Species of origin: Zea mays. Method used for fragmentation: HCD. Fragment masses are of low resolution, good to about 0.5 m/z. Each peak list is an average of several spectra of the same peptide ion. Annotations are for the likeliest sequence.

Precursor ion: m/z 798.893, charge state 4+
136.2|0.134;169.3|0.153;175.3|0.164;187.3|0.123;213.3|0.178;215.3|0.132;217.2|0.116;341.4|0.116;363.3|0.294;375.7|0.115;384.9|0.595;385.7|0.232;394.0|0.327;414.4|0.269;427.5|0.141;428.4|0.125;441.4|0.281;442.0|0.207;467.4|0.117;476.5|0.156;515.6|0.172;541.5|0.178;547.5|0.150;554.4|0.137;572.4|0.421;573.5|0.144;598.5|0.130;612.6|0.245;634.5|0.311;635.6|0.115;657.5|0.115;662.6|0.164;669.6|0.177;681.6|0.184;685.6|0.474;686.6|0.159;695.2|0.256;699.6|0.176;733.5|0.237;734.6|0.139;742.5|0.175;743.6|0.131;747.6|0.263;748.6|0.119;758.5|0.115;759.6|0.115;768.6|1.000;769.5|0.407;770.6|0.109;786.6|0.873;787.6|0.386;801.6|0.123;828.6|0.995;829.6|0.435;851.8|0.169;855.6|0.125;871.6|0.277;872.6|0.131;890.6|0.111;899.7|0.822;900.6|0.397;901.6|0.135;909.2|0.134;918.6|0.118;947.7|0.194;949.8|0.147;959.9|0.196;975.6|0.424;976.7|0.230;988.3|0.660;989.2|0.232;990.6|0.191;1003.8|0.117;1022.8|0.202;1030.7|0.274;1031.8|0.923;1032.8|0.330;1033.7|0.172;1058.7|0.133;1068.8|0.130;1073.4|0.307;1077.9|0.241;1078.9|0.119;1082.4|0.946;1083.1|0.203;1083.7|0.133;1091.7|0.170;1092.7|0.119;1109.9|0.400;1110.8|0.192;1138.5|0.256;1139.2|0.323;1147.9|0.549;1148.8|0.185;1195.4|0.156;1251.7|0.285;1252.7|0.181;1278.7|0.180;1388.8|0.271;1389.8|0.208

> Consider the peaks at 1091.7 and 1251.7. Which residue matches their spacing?
Taking the difference yields 160.0, in agreement with cysteine (C) with carbamidomethylation, residue mass 160.0.

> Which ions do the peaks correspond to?
  363.3 y3
  476.5 y4
  547.5 y5
  634.5 y6
  747.6 y7
  467.4 y9^2
  990.6 y10
  1091.7 y11
  1251.7 y12
  1388.8 y13
  695.2 y13^2
  851.8 y16^2
  909.2 y17^2
  988.3 y19^2
  1031.8 y20^2
  1082.4 y21^2
  1147.9 y22^2
  414.4 b4
  572.4 b6
  685.6 b7
  786.6 b8
  394.0 b8^2
  899.7 b9
  1030.7 b10
  828.6 y8-H2O
  554.4 b6-H2O
  768.6 b8-H2O
  657.5 a7
  758.5 a8
  871.6 a9
  573.5 b6 isotope
  635.6 y6 isotope
  686.6 b7 isotope
  748.6 y7 isotope
  769.5 b8-H2O isotope
  787.6 b8 isotope
  829.6 y8-H2O isotope
  900.6 b9 isotope
  1092.7 y11 isotope
  1252.7 y12 isotope
  1389.8 y13 isotope

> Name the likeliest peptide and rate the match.
RAADGTLTIMTSGTDEALHC[Carbamidomethyl]TGSVLSALSEK (99%)

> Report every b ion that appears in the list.
b4, b6, b7, b8, b9 and b10.

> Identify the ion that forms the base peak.
That's b8-H2O at m/z 768.6, in other words the first 8 residues (RAADGTLT), charge 1+ after loss of water.

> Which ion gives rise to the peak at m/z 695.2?
At m/z 695.2: y13^2, corresponding to the last 13 residues (HCTGSVLSALSEK), charge 2+.